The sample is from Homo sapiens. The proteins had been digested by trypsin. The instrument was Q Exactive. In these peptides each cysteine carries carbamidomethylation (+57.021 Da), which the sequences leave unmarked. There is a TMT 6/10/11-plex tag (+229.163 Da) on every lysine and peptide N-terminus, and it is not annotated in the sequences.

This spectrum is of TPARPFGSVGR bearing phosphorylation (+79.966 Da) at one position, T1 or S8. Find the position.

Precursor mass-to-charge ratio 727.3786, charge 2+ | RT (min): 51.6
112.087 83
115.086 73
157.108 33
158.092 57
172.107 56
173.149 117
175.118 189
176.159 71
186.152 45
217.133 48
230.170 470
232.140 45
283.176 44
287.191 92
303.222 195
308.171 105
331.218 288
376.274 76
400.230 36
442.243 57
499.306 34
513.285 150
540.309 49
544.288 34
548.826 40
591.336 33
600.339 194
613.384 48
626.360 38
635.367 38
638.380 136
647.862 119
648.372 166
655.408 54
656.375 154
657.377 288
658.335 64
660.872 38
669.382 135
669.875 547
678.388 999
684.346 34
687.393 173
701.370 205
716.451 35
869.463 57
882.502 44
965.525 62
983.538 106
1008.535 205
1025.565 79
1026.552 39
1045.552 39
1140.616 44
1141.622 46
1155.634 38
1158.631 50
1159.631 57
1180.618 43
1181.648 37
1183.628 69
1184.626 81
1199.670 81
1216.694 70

Supporting ion data: b(1) at 331.218, b(3) at 499.306 and b(4) at 655.408. Fit: S8, not T1. The modified residue is S8: TPARPFGS(ph)VGR.

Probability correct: 99%
Annotated peaks:
- 112.09: imm R-NH3
- 157.11: y(1)-H2O
- 158.09: y(1)-NH3
- 175.12: y(1)
- 230.17: cleaved tag
- 232.14: y(2)
- 303.22: a(1)
- 331.22: b(1)
- 400.23: y(4)-H3PO4
- 499.31: b(3)
- 513.29: b(8)-H3PO4++
- 591.34: b(10)-H3PO4++
- 638.38: b(4)-NH3
- 655.41: b(4)
- 678.39: parent-H3PO4++
- 701.37: y(7)-H3PO4
- 882.50: b(6)-NH3
- 1025.57: b(8)-H3PO4